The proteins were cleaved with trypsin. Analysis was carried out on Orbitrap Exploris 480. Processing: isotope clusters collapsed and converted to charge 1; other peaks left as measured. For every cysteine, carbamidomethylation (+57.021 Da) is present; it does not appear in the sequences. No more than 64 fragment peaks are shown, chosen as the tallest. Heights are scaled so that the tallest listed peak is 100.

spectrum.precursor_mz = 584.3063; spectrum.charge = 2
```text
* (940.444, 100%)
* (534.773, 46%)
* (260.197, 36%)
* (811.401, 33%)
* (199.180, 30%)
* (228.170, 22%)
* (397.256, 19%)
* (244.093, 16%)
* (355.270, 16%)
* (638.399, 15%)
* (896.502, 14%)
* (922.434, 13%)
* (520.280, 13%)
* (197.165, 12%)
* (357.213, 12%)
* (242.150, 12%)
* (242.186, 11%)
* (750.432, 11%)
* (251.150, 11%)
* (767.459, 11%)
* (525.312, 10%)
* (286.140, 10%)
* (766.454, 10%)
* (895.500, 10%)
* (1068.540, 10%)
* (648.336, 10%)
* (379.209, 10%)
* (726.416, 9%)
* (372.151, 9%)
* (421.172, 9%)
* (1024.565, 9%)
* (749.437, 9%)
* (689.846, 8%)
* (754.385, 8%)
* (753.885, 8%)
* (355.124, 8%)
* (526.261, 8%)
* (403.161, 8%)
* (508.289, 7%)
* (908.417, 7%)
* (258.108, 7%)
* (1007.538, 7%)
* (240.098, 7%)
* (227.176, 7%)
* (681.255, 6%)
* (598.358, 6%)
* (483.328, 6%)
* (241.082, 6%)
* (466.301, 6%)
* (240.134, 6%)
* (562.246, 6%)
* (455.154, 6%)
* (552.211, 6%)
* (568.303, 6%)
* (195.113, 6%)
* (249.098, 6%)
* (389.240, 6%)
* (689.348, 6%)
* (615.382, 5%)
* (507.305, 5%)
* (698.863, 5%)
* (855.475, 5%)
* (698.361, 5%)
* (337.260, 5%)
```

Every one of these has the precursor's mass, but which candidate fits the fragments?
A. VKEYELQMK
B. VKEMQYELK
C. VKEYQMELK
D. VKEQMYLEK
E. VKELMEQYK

C, which is VKEYQMELK. Matched fragment ions of the b and y series: 8 for A, 9 for B, 11 for C, 7 for D and 6 for E.

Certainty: 99%
Fragment matches: 228.170 b_2, 242.186 y_2-H2O, 260.197 y_2, 357.213 b_3, 389.240 y_3, 403.161 internal EYQ-H2O, 421.172 internal EYQ, 520.280 b_4, 526.261 y_8-NH3^2+, 534.773 y_8^2+, 552.211 internal EYQM, 648.336 b_5, 811.401 y_6, 908.417 b_7, 922.434 y_7-H2O, 940.444 y_7, 1068.540 y_8